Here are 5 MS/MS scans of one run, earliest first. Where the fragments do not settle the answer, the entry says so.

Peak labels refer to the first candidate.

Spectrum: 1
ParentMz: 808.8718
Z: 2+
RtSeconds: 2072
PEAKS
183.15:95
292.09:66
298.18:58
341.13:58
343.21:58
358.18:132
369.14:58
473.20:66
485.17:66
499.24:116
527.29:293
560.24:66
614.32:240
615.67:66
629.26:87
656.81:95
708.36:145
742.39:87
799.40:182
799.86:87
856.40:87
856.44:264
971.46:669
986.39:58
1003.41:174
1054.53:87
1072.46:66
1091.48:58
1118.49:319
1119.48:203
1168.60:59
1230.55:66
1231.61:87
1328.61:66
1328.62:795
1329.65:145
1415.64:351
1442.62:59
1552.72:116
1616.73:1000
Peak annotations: none made
Putative peptide: no reliable match
Measured neutral mass: 1615.729 Da

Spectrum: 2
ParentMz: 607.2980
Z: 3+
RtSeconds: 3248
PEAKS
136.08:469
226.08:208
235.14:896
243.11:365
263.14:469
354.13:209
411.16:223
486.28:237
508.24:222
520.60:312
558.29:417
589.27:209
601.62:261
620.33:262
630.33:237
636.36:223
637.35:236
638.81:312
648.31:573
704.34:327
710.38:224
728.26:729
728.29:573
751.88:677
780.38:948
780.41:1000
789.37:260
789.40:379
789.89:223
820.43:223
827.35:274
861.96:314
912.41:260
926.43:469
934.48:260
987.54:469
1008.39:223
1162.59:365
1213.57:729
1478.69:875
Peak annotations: none made
Putative peptide: unassigned
Measured neutral mass: 1818.872 Da

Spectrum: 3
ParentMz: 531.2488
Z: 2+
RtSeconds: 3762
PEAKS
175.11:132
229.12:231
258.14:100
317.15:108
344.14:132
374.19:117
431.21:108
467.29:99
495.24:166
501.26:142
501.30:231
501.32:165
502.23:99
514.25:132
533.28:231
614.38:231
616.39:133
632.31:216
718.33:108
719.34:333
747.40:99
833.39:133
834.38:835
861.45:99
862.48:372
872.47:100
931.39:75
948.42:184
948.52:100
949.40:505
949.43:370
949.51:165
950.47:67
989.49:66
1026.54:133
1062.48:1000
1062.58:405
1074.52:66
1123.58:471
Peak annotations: 229.12 -> b2 | 344.14 -> b3 | 514.25 -> y4-H2O | 833.39 -> y6 | 931.39 -> y7-NH3 | 948.42 -> y7
Putative peptide: IDDWELDR (confidence 40%)
Measured neutral mass: 1060.483 Da

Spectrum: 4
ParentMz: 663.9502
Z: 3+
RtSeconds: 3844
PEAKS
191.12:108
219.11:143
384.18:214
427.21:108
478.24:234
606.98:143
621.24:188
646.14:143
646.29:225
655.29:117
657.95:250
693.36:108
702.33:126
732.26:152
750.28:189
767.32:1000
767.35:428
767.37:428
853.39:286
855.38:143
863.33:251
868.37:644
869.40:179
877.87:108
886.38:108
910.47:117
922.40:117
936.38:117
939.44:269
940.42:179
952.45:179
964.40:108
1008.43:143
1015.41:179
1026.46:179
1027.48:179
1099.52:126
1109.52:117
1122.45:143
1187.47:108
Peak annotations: none made
Putative peptide: unknown
Measured neutral mass: 1988.829 Da

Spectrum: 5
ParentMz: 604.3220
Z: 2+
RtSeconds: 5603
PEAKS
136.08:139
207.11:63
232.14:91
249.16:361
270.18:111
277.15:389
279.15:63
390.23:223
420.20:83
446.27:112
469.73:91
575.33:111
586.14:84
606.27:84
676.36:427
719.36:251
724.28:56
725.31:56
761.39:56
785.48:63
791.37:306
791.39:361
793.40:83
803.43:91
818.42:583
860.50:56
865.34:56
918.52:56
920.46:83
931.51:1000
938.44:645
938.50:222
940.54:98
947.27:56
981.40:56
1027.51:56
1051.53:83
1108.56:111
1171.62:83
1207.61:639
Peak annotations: none made
Putative peptide: unidentified
Measured neutral mass: 1206.629 Da

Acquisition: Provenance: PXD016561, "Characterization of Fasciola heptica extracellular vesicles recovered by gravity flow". The sample was taken from Fasciola hepatica. The study characterises the protein cargo of extracellular vesicles released in vitro by adult Fasciola hepatica and isolated by a gravity flow dialysis method, comparing it with vesicles from differential centrifugation, and tests their immunomodulatory effects on murine dendritic cells. The deposited data are a shotgun proteomics identification of the gravity-flow vesicles. Extracellular vesicles from 5 h adult worm excretory-secretory culture, concentrated by gravity flow dialysis (1000 kDa) and 0.2 µm filtered; in-solution trypsin digestion, C18 stage tip, nanoLC-ESI-MS/MS on Orbitrap Fusion, Mascot/Scaffold search. Sample conditions: material: extracellular vesicles from excretory-secretory products; time: adult stage, 5 h culture; extract: gravity flow dialysis isolation. The sample was digested using trypsin.